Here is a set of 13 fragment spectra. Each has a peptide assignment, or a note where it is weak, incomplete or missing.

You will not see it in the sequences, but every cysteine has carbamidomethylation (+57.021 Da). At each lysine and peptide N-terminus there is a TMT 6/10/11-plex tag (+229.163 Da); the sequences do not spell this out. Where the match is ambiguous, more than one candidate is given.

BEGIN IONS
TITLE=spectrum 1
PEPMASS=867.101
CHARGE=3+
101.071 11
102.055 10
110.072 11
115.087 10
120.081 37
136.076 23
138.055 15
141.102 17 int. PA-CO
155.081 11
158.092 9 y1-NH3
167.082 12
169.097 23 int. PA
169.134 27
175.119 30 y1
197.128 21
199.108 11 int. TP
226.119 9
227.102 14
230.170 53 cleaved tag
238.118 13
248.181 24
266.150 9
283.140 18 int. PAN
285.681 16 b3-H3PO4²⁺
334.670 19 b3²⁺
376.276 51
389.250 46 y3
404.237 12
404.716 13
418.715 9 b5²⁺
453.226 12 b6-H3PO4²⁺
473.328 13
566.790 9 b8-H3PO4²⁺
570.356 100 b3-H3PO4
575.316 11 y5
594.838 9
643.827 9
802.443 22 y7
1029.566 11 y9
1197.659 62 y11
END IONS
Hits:
#1 TRT(ph)PAS(ph)INATPANINLADLTR: 0.85
#2 T(ph)RTPAS(ph)INATPANINLADLTR: 0.10

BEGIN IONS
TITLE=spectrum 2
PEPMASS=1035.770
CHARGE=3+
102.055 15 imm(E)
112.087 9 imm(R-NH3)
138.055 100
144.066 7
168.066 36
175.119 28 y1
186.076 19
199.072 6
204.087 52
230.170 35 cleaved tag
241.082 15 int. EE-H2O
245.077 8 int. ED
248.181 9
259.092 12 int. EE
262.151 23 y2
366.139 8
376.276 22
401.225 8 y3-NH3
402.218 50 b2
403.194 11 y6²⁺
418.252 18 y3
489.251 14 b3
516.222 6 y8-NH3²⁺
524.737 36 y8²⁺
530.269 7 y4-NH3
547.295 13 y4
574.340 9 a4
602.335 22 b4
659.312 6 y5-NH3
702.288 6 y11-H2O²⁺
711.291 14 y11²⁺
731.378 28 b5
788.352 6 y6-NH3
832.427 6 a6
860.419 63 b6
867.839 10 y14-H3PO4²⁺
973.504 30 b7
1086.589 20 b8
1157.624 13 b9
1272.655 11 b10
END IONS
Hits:
#1 GDSIEEILADS(ph)EDEEDNEEEERSR isolated at M+1: 0.99

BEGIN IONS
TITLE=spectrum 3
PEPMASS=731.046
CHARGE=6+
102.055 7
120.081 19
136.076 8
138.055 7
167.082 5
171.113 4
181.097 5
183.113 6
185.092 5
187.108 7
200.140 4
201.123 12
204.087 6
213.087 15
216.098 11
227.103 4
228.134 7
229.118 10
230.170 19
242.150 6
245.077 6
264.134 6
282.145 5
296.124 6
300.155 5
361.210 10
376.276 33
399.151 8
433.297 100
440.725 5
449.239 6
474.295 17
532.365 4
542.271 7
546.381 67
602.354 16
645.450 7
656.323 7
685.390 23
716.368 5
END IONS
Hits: no confident match

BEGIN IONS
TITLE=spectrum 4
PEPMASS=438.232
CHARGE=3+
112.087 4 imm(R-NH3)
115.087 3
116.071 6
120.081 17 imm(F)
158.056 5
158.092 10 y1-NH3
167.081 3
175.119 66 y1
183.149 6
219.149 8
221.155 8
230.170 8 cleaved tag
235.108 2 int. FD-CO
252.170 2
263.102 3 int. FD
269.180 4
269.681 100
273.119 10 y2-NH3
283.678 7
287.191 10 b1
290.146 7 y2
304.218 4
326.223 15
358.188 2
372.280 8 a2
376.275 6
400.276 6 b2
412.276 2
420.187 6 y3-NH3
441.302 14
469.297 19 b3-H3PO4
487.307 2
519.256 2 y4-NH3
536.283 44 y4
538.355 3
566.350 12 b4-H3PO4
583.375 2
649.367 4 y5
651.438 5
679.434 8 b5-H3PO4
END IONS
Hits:
#1 GIS(ph)PIVFDR: 0.99

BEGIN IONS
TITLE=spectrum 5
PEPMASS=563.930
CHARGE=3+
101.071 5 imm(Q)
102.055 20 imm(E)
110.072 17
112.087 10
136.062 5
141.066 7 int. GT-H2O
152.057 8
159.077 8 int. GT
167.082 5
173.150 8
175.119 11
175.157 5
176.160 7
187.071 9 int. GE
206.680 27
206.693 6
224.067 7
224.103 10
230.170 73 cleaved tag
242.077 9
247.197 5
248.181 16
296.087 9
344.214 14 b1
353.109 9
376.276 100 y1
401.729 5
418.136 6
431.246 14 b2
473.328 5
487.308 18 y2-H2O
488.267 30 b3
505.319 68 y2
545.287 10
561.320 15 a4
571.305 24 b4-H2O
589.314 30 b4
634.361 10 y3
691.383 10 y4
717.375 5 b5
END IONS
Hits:
#1 NSGTQS(ph)DGEEK: 0.98

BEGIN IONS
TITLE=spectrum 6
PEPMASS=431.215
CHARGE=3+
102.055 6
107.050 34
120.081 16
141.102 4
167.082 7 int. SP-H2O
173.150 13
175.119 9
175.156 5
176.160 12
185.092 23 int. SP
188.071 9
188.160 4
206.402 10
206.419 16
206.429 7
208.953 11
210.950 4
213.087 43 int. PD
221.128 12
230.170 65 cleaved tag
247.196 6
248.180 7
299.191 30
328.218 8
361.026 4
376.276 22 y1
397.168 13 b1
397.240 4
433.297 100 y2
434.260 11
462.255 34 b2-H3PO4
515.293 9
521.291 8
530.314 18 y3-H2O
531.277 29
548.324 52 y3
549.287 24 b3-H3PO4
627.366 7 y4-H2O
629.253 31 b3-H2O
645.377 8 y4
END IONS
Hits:
#1 S(ph)YSPDGK: 0.98

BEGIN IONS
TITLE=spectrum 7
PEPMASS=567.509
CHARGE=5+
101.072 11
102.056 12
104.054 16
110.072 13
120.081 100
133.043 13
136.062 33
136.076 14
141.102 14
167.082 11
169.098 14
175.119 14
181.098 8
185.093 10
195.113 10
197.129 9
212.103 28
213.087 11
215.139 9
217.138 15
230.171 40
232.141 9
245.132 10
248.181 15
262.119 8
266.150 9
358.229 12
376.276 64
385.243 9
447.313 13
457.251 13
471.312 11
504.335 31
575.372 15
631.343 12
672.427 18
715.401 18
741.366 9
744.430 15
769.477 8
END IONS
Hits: no confident match

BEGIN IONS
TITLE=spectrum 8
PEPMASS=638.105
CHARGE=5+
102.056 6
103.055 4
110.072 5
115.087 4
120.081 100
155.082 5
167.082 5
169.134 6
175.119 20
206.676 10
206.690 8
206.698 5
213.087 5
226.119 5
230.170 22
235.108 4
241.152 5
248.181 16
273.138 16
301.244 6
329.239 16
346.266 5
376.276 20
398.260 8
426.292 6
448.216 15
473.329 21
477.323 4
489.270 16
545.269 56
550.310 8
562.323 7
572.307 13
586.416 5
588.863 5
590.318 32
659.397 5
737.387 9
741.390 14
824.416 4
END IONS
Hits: unknown

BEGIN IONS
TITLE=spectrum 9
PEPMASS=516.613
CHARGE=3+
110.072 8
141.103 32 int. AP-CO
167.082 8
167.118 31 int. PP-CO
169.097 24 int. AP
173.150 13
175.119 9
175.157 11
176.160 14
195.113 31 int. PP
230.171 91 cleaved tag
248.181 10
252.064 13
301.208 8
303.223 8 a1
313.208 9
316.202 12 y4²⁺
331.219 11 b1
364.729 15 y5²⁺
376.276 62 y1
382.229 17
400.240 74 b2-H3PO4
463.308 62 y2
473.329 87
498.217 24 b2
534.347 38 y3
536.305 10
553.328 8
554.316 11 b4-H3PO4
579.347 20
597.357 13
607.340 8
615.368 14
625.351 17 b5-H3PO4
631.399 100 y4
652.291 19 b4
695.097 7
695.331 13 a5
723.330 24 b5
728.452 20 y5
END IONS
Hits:
#1 TS(ph)PGAPPPASK: 0.98

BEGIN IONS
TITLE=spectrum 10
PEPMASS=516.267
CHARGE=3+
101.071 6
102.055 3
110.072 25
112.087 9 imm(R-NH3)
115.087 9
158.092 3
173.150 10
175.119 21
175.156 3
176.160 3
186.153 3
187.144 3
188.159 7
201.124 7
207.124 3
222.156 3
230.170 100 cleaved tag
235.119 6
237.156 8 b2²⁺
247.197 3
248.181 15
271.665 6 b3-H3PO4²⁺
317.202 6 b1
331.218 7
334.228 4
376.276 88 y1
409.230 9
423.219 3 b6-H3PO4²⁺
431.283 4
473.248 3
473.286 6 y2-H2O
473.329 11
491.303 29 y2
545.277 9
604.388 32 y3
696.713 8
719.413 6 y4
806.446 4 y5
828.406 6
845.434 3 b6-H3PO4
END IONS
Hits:
#1 SRS(ph)TSDLDK: 0.90
#2 SRST(ph)SDLDK: 0.05

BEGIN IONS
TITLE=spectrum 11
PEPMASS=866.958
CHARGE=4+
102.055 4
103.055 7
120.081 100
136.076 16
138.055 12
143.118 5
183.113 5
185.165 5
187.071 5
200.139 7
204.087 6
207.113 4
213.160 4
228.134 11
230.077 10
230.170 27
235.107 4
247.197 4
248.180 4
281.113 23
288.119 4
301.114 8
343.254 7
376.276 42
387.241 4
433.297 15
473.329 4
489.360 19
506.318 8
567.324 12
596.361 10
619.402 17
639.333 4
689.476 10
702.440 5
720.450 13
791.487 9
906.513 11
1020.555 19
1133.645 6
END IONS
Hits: not identified

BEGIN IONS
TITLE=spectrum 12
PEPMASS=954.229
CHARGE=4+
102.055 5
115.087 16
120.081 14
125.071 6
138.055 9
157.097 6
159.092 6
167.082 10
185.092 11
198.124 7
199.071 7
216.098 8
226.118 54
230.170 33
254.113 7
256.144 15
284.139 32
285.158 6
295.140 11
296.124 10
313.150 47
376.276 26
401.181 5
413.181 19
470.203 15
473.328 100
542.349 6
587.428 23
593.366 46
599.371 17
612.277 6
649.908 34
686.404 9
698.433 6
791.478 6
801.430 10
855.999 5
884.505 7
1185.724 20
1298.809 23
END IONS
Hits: no peptide assigned

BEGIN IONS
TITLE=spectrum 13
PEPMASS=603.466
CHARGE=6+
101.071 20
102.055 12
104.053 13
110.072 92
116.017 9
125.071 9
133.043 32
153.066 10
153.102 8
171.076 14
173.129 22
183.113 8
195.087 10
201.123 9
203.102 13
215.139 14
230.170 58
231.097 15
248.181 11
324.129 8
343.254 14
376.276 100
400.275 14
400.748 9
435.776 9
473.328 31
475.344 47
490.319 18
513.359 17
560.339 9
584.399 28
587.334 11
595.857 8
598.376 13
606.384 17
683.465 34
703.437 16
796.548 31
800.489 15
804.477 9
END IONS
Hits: no reliable match

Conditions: The sample was taken from Homo sapiens. The spectra were recorded on Q Exactive.